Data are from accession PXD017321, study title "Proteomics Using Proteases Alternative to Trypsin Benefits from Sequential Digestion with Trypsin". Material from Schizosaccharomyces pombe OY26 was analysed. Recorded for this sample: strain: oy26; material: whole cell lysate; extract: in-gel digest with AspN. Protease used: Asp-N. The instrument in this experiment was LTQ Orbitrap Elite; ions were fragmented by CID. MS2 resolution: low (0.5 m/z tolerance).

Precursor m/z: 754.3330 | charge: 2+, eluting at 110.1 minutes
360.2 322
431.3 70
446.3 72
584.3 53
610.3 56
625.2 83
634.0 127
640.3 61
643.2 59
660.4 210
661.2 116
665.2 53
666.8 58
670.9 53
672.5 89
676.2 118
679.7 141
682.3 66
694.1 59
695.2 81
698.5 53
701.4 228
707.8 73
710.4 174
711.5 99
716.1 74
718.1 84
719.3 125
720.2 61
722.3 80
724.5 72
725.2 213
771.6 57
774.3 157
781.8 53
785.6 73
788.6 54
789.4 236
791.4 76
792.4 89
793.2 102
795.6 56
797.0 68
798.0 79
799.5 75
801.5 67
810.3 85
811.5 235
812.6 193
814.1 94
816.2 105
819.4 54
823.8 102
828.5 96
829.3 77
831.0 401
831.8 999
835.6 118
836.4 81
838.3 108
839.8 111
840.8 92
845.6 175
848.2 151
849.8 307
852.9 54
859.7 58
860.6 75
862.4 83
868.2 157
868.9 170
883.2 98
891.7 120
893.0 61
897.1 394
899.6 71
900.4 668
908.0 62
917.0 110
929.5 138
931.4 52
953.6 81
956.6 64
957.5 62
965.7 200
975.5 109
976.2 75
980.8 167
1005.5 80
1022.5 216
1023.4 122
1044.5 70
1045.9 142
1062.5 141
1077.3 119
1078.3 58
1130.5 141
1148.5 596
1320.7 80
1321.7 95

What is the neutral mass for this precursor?
Neutral mass = 2 × (m/z − 1.00728) = 1506.651 Da.

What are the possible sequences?
DAC(cam)VSWEQTAPML, 99%

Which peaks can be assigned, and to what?
360.2: y3, 431.3: y4, 446.3: b4, 660.4: y6, 719.3: b6, 720.2: b6 iso1, 789.4: y7, 848.2: b7, 975.5: y8, 1044.5: y9-H2O, 1062.5: y9, 1130.5: b10-H2O, 1148.5: b10, 1321.7: y11

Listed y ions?
y3, y4, y6, y7, y8, y9 and y11.

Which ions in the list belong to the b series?
b4, b6, b7 and b10.

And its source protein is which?
Phospho-2-dehydro-3-deoxyheptonate aldolase, tyrosine-inhibited (aro4, Q9UT09), residues 343 to 355.

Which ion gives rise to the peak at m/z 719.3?
The ion at m/z 719.3 is b6, corresponding to the first 6 residues (DACVSW), charge 1+.